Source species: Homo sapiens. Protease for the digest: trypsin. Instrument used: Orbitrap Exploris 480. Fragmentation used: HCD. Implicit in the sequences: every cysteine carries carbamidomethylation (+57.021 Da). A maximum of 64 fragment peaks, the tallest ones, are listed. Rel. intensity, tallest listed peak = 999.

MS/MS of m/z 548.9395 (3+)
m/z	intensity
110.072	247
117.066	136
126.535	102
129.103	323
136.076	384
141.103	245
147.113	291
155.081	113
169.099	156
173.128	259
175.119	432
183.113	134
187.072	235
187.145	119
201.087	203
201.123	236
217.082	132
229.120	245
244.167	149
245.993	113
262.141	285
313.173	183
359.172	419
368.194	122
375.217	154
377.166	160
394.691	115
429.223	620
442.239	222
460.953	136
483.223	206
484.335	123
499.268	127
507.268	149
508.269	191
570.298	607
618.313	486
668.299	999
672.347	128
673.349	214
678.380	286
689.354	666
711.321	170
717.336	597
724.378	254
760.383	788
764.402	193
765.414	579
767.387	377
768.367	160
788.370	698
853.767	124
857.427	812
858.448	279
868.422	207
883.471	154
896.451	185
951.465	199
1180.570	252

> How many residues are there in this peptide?
Peptide length = 16 residues.

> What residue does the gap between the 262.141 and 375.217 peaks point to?
Difference 113.076, in line with leucine or isoleucine (L/I) (residue mass 113.084).

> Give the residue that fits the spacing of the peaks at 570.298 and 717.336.
The residue mass of methionine (M) with oxidation is 147.035, which matches the gap of 147.038.

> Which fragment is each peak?
857.427 y9, 760.383 y8, 788.370 b7, 689.354 y7, 429.223 y9++, 570.298 b5, 717.336 b6, 618.313 y6, 359.172 b6++, 129.103 y1-H2O, 147.113 y1, 262.141 y2, 724.378 b7-CH4SO, 483.223 internal PAAGAD, 375.217 y3, 368.194 b3-NH3, 394.691 b7++

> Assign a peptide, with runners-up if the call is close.
DRLQGM[+15.9949]APAAGADLDK
Confidence: 99%